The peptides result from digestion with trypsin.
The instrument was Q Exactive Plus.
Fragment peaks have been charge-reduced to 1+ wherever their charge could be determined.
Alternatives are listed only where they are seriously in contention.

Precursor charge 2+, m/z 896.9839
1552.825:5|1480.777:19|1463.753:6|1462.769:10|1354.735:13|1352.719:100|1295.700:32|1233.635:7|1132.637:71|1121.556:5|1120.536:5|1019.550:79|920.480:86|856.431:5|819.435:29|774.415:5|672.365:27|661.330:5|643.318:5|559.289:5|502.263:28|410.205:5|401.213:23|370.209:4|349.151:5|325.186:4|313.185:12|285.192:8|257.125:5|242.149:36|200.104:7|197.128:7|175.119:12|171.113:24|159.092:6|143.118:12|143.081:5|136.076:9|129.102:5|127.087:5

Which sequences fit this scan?
GLAAQGYLVTFGITPER (prob. 99%)

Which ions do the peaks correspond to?
| m/z | ion |
|---|---|
| 1352.719 | y12 |
| 920.480 | y8 |
| 1019.550 | y9 |
| 1132.637 | y10 |
| 242.149 | b3 |
| 1295.700 | y11 |
| 819.435 | y7 |
| 502.263 | y4 |
| 672.365 | y6 |
| 171.113 | b2 |
| 401.213 | y3 |
| 1480.777 | y13 |
| 175.119 | y1 |
| 313.185 | b4 |
| 143.118 | a2 |
| 1462.769 | y13-H2O |
| 136.076 | imm. Y |
| 285.192 | a4 |
| 200.104 | int(AQ) |
| 1463.753 | y13-NH3 |
| 661.330 | b7 |
| 143.081 | int(AA) |
| 643.318 | b7-H2O |
| 774.415 | b8 |
| 349.151 | int(QGY) |
| 257.125 | int(AQG) |

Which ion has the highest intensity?
m/z 1352.719 is y12: the last 12 residues (GYLVTFGITPER), charge 1+.

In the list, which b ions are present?
b2, b3, b4, b7 and b8.